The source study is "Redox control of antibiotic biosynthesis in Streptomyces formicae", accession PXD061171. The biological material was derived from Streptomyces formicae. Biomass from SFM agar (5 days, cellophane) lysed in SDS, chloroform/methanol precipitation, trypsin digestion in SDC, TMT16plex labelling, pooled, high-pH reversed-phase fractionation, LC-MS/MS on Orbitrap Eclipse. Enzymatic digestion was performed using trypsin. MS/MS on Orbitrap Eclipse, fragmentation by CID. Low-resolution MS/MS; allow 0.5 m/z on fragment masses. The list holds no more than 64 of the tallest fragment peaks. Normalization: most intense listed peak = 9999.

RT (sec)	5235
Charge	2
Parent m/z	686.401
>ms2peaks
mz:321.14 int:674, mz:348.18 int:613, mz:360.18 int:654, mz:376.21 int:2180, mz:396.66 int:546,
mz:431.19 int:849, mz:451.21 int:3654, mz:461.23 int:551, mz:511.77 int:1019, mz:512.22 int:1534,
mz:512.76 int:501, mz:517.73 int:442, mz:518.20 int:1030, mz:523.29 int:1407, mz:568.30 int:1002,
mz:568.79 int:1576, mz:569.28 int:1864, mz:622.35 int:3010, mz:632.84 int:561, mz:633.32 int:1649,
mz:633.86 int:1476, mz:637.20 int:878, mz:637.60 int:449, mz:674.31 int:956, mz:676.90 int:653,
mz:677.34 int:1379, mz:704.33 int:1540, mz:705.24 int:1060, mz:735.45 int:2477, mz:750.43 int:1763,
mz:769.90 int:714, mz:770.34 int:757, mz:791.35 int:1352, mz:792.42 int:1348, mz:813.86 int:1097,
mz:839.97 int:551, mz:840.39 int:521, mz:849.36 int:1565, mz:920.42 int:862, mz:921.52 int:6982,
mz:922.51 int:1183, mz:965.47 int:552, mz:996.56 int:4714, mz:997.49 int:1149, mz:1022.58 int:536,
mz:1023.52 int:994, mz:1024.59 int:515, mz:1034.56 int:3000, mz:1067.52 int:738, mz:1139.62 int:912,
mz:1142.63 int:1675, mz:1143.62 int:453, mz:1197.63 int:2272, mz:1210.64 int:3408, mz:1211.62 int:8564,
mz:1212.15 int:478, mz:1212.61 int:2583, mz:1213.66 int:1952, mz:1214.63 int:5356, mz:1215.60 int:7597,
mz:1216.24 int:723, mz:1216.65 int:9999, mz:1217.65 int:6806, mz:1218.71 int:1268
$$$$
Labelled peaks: 451.21: y3; 637.20: y5; 750.43: y6; 849.36: y7; 996.56: y8; 376.21: b1; 523.29: b2; 622.35: b3; 735.45: b4; 921.52: b6; 1034.56: b7; 1197.63: b8; 321.14: y2-17; 348.18: a1; 677.34: precursor-18^2; 922.51: b6 isotope; 997.49: y8 isotope
Possible sequences:
1. (tmtpro)-AFVLGELYR, 99%
Modified residues: a TMTpro tag on the N-terminus
Calculated mass: 1370.7883 Da
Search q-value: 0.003
Source protein: Tellurium resistance protein TerA (KY5_0837c, A0A291Q2Z3)
Position in protein: 136-144
Organism: Streptomyces formicae
Neutral mass: 1370.787 Da
Termini: one end was not made by the enzyme